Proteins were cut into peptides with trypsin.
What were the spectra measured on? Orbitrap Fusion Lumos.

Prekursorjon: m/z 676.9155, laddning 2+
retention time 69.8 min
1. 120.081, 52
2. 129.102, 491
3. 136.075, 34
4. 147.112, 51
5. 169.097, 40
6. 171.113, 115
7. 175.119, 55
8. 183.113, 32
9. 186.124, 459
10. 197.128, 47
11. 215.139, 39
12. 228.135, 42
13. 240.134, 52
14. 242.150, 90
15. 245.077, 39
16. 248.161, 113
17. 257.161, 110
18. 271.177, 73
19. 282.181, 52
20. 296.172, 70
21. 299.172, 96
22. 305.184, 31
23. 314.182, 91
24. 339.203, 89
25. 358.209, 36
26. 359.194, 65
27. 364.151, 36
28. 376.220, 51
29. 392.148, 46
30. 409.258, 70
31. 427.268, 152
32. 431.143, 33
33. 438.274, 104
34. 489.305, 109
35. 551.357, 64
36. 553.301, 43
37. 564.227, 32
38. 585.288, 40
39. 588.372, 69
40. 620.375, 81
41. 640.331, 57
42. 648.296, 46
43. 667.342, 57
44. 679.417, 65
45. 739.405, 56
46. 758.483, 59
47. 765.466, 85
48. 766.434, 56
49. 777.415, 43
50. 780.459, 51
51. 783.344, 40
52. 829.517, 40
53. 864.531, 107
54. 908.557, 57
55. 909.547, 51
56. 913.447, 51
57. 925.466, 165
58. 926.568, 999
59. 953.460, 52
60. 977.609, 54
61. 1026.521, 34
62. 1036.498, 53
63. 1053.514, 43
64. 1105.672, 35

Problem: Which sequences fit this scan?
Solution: IGAGKPAAVVLQTK
P(correct): 99%
Lower-ranked matches: nothing close

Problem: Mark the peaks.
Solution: 926.568: y9, 129.102: y1-H2O, 186.124: internal GK, 427.268: b5, 171.113: b2, 248.161: y2, 257.161: internal AGK, 489.305: y4, 864.531: b10, 438.274: internal PAAVV, 299.172: b4, 314.182: internal GAGK, 242.150: b3, 339.203: internal PAAV, 765.466: b9, 620.375: y13++, 271.177: a4, 409.258: b5-H2O, 588.372: y5, 359.194: y3-NH3, 551.357: internal PAAVVL, 758.483: y7, 908.557: y9-H2O, 977.609: b11, 240.134: internal PAA, 147.112: y1, 376.220: y3, 909.547: y9-NH3, 829.517: y8, 169.097: internal PA, 358.209: y3-H2O, 1105.672: b12

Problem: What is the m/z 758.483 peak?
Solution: What appears at m/z 758.483 is y7, namely the last 7 residues (AVVLQTK), charge 1+.

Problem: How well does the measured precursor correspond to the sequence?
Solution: The expected m/z is 676.9166, making the error -1.7 ppm.

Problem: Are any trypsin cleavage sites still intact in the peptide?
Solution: None were missed.

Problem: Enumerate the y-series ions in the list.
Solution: y1, y2, y3, y4, y5, y7, y8, y9 and y13.